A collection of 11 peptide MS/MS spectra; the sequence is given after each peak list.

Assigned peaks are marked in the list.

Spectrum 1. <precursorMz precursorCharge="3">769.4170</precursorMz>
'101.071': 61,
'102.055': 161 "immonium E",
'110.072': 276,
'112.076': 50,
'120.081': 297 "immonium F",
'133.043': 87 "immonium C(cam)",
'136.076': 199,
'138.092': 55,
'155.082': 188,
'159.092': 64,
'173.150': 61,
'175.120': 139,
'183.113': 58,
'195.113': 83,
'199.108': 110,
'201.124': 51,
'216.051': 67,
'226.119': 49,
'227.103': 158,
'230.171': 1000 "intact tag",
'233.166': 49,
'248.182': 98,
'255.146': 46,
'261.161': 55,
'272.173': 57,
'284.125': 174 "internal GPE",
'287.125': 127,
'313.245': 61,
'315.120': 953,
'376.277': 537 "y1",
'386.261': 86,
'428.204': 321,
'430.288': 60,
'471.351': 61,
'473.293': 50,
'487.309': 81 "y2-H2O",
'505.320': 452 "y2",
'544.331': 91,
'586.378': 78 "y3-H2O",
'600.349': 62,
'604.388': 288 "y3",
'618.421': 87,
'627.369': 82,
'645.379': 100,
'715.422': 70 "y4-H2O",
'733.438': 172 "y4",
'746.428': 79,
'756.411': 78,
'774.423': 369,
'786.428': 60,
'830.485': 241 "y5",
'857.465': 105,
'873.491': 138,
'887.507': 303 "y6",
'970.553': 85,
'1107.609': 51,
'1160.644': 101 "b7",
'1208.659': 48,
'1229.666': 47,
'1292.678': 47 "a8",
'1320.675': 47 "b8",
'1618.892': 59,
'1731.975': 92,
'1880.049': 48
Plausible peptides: {"[TMT6plex]-DVLFLK[Succinyl]DC[Carbamidomethyl]VGPEVEK[TMT6plex]": "good"}

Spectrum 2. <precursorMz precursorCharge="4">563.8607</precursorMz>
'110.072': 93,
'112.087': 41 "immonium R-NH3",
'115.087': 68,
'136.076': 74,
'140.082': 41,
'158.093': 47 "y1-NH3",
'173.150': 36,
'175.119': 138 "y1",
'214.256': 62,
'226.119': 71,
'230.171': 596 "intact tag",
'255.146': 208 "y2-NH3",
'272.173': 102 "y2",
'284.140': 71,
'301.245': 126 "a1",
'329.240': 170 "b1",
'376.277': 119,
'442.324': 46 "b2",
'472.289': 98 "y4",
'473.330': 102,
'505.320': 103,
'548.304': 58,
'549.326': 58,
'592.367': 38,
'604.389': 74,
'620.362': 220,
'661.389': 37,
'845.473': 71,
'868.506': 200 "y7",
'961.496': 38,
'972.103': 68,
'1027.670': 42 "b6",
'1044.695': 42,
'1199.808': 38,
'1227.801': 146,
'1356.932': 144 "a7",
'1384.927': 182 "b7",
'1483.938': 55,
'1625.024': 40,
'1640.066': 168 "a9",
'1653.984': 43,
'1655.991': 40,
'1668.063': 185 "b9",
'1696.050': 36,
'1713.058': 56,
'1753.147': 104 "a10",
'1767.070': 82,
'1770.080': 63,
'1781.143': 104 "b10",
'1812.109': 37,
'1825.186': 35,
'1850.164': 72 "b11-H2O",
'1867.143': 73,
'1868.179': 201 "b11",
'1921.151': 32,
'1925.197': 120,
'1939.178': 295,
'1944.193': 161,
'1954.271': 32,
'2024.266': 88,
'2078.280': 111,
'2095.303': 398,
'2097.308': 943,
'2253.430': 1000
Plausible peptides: {"[TMT6plex]-VIGK[TMT6plex]GNK[TMT6plex]PWISLPR": "firm"}

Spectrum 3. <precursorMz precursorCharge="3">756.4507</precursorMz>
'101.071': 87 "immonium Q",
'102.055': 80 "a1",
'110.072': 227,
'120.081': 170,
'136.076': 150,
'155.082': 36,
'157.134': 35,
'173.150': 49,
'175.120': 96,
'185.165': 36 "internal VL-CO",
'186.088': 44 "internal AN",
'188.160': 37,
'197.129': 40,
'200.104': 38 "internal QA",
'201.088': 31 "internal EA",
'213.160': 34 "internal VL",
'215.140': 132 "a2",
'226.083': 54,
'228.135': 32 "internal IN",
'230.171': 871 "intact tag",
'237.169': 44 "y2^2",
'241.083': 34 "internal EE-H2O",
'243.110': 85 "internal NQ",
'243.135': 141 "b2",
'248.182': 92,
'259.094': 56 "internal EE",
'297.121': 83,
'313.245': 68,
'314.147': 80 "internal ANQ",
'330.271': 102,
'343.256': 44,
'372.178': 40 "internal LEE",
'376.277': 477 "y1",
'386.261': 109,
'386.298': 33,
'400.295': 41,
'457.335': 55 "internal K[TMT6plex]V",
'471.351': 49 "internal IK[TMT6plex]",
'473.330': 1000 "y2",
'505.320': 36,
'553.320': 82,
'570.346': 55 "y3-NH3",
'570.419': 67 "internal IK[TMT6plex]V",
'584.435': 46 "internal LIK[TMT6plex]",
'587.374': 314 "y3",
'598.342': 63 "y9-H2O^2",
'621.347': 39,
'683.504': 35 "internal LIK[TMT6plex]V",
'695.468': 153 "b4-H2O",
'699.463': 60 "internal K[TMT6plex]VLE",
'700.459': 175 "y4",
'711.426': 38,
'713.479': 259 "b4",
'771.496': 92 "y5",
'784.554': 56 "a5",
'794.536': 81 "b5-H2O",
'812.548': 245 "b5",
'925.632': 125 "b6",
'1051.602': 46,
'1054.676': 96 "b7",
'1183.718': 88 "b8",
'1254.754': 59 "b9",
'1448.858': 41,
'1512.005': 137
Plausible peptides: {"ELIK[TMT6plex]VLEEANQAINPK[TMT6plex]": "firm"}

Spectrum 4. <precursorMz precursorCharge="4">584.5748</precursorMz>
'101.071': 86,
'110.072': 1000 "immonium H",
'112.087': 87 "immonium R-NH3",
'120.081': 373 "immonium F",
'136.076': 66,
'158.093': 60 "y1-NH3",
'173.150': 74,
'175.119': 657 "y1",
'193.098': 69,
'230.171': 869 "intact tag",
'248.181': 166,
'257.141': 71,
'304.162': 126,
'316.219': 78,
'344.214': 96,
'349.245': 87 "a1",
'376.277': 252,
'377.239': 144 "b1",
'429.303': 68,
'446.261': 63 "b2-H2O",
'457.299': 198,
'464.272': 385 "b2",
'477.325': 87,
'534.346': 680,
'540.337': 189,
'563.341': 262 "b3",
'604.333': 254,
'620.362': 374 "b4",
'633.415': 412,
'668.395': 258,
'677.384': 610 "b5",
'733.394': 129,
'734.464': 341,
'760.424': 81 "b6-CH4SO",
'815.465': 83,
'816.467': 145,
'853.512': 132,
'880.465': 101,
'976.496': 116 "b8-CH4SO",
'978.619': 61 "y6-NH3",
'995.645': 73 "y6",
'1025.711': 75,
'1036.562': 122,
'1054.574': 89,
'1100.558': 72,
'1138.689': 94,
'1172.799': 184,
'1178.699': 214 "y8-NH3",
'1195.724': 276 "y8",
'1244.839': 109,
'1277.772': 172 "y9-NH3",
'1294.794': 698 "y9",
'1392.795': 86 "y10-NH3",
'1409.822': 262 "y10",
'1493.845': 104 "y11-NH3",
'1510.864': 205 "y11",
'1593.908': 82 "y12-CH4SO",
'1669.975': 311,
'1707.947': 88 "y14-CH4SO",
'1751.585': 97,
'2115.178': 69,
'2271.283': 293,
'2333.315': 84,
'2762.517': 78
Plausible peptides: {"[TMT6plex]-FSVGGM[Oxidation]TDVAEIK[TMT6plex]GHRR via the M+1 peak": "firm"}

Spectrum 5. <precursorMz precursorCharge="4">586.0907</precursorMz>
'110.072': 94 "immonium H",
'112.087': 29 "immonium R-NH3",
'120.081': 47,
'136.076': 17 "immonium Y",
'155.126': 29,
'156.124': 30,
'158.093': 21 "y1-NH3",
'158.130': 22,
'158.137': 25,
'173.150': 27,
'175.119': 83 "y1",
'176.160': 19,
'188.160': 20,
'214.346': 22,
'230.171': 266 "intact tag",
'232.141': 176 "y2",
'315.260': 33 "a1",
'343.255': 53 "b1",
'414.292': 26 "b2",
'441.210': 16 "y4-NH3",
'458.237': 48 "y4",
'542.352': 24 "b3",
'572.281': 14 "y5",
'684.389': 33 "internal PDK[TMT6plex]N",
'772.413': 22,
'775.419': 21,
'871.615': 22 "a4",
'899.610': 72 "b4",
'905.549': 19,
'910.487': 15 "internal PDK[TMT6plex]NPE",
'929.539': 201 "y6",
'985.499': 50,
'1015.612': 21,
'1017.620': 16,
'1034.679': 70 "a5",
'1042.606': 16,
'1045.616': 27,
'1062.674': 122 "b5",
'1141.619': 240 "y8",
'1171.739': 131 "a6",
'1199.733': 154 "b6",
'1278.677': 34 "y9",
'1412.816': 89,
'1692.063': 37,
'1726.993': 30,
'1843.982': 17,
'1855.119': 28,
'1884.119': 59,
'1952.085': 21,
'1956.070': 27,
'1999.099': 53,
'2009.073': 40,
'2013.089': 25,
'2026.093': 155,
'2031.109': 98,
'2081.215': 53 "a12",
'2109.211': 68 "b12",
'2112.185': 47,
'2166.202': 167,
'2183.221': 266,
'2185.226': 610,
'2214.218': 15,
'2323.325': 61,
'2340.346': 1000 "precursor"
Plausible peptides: {"[TMT6plex]-LAQK[TMT6plex]YHPDK[TMT6plex]NPEGR via the M+1 peak": "firm"}

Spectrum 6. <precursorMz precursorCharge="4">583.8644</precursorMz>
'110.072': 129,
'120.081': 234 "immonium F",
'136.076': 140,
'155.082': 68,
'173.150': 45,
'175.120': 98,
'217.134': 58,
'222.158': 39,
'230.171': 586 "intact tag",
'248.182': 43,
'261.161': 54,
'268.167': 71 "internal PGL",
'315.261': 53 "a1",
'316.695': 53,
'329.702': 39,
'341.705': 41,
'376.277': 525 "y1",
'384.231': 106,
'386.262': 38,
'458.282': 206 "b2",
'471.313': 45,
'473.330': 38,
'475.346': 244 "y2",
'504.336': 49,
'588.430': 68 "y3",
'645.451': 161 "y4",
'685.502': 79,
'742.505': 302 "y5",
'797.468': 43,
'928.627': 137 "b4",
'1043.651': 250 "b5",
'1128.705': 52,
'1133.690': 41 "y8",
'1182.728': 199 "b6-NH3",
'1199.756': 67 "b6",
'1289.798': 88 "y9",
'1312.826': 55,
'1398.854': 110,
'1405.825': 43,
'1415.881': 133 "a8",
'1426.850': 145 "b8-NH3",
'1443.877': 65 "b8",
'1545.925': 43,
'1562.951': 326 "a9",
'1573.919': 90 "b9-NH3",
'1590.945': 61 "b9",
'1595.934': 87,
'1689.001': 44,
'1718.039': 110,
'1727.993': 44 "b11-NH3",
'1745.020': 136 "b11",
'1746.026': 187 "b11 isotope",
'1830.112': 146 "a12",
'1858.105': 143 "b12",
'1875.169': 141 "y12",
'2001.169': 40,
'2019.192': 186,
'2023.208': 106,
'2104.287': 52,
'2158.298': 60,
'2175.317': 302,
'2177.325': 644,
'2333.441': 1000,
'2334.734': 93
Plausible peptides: {"[TMT6plex]-IDLK[TMT6plex]DRPFFPGLVK[TMT6plex]": "firm"}

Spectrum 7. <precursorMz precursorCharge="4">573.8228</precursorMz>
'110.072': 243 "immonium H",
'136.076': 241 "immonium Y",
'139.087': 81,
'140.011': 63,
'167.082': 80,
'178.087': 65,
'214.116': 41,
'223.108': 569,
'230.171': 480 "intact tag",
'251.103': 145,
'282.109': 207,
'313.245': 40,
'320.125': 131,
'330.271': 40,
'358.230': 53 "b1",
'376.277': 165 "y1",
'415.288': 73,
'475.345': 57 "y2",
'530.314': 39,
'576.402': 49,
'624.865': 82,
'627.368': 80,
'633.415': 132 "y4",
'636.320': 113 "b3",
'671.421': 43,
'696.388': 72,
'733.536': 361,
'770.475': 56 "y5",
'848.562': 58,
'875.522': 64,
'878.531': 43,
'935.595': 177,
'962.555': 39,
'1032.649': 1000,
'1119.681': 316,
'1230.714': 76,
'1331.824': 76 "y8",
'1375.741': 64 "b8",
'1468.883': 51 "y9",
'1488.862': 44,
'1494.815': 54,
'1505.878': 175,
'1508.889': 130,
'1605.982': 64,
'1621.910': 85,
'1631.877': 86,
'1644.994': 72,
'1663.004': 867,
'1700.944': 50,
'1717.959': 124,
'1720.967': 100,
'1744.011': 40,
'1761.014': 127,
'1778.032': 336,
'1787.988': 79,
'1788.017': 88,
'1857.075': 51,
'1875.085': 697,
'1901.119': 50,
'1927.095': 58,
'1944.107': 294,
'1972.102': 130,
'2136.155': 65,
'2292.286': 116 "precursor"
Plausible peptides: {"[TMT6plex]-QYDSTHGK[TMT6plex]FHGTVK[TMT6plex]": "good"}

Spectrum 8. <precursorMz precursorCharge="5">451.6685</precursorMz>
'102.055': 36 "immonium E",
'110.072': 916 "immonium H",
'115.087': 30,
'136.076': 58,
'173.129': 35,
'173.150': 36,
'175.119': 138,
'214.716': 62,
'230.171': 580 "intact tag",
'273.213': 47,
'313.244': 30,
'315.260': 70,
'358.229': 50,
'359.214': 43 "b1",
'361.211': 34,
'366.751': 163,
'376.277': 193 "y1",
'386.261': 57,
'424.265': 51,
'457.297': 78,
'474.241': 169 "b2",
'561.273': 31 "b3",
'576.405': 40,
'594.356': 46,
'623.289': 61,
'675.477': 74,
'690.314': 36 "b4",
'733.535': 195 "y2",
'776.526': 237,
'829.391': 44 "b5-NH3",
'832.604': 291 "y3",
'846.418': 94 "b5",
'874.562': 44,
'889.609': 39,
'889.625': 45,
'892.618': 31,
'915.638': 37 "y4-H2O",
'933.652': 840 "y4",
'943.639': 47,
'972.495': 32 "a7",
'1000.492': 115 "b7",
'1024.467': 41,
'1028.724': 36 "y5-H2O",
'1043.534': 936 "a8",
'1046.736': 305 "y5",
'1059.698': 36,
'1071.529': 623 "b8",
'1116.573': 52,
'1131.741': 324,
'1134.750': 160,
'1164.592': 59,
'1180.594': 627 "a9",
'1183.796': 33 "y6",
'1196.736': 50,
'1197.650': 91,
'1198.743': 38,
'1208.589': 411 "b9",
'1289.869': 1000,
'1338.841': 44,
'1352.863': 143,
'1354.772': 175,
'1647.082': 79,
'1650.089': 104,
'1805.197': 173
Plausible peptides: {"[TMT6plex]-EDSQ[Deamidated]RPGAHLTVK[TMT6plex]K[TMT6plex]": "firm"}

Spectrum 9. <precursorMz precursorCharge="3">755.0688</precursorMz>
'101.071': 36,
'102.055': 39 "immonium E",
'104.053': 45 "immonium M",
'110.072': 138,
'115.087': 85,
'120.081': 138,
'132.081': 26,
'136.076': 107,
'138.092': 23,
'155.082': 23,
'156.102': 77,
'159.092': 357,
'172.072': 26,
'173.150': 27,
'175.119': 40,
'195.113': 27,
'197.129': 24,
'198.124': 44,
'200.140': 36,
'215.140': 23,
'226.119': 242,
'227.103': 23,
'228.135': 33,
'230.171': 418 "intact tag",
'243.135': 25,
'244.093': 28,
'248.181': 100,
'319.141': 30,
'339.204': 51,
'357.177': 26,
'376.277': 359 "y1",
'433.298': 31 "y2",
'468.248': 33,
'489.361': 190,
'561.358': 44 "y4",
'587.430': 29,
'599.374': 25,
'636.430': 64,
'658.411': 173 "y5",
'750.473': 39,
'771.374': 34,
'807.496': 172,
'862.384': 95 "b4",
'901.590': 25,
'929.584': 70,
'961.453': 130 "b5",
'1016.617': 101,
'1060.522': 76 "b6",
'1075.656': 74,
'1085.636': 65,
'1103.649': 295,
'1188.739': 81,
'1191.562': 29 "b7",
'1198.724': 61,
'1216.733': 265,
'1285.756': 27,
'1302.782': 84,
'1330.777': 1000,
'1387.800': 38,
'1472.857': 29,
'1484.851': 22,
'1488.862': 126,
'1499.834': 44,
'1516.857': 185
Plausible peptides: {"[TMT6plex]-K[Succinyl]DC[Carbamidomethyl]EVVMMIGLPGAGK[TMT6plex]": "good"}

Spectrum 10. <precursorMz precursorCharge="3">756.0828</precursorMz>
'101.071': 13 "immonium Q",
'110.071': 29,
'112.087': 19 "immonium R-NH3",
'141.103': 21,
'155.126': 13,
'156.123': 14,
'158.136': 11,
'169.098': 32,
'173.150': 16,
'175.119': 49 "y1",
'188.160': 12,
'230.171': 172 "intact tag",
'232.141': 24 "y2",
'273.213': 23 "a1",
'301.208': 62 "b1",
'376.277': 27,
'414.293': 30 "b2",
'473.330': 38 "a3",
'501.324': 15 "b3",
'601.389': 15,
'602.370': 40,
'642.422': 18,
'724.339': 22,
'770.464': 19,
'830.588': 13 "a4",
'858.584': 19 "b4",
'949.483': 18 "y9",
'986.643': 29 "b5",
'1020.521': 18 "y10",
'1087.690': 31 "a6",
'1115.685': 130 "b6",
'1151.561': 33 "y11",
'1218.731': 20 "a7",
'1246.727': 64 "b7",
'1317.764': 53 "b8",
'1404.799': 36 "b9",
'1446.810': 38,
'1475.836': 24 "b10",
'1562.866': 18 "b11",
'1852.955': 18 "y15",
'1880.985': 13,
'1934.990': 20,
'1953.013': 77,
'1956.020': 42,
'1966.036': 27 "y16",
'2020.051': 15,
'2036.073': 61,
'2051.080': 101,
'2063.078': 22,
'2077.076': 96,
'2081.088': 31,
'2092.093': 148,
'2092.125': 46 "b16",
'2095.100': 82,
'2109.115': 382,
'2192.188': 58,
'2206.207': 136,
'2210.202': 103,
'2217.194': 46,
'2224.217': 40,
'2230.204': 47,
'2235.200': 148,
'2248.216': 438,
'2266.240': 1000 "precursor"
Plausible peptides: {"[TMT6plex]-ALSK[TMT6plex]QEMASASSSQR[Methyl]GR": "good"}

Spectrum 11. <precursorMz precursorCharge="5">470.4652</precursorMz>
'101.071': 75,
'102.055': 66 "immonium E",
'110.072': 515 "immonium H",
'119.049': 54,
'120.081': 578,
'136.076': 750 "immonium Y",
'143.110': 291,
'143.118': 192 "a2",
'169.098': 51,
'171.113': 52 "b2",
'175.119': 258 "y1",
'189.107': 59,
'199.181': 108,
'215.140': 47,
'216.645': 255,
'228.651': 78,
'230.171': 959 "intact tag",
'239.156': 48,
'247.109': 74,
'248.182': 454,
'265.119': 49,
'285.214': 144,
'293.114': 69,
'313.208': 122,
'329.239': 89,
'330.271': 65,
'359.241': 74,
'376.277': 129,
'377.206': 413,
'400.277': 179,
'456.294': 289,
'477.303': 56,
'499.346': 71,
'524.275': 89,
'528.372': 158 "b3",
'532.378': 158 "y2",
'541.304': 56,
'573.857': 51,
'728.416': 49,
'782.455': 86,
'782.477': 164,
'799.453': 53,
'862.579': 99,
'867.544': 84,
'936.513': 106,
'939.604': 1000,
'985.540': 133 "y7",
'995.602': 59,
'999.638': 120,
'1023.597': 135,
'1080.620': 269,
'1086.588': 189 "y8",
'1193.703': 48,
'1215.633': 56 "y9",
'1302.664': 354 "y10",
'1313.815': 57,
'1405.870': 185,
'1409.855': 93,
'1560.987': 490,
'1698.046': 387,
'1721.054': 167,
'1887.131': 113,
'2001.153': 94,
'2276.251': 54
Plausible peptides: {"GLK[TMT6plex]YELISETGGSHDK[TMT6plex]R": "good"}

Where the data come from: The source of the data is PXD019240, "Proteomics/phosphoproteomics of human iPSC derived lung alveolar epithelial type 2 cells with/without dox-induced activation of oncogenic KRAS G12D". The sample was obtained from Homo sapiens. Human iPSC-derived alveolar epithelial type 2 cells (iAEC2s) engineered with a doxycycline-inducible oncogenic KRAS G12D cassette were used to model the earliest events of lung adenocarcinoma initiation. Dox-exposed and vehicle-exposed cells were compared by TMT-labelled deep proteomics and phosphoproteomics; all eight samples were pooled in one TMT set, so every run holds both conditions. The sample was digested using trypsin. Note that the instrument was Q Exactive HF-X. Fragment m/z values are singly charged equivalents where a charge could be assigned, and as recorded otherwise.